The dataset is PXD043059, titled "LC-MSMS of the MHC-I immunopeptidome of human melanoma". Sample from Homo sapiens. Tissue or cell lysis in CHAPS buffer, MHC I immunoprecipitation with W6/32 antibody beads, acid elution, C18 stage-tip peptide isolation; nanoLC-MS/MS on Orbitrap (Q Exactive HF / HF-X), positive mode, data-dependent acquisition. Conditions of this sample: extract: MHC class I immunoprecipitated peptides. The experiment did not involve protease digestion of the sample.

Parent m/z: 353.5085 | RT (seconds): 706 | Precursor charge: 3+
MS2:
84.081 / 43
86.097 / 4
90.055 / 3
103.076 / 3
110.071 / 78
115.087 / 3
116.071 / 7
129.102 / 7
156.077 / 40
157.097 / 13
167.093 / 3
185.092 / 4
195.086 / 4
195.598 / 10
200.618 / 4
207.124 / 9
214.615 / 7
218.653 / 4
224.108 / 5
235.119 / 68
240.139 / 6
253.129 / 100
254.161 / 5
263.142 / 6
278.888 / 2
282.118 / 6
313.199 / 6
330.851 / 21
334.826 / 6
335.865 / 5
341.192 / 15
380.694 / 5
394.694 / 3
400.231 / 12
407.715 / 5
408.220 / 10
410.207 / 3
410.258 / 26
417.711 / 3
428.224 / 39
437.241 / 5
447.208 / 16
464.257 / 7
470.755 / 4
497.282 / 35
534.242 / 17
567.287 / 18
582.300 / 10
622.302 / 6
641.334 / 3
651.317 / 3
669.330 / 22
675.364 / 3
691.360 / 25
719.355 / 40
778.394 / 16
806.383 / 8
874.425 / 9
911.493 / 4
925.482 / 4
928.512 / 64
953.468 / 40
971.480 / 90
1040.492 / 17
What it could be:
- SPRSPSGHPH (99%)
Modified residues: none | Calculated mass: 1057.5053 Da | Mass error: -1.6 ppm | Backbone bonds with an ion: 9 of 9 | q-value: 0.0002 | Protein match: Palladin (PALLD, Q8WX93) | Residues: 1101-1110 | Protein's organism: Homo sapiens | Residues the ladder does not order: none
Matched peaks: 110.071 immonium H | 156.077 y1 | 157.097 a2 | 167.093 int GH-CO | 185.092 b2 | 195.086 int GH | 195.598 y3++ | 214.615 b4++ | 224.108 y4++ | 235.119 y2-H2O | 253.129 y2 | 254.161 int PR | 263.142 b5++ | 282.118 int SGH | 313.199 a3 | 341.192 b3 | 394.694 b8-H2O++ | 400.231 a4 | 428.224 b4 | 447.208 y4 | 534.242 y5 | 582.300 int PRSPSG | 641.334 a7 | 651.317 b7-H2O | 669.330 b7 | 778.394 a8 | 806.383 b8 | 874.425 y8 | 953.468 y9-H2O | 971.480 y9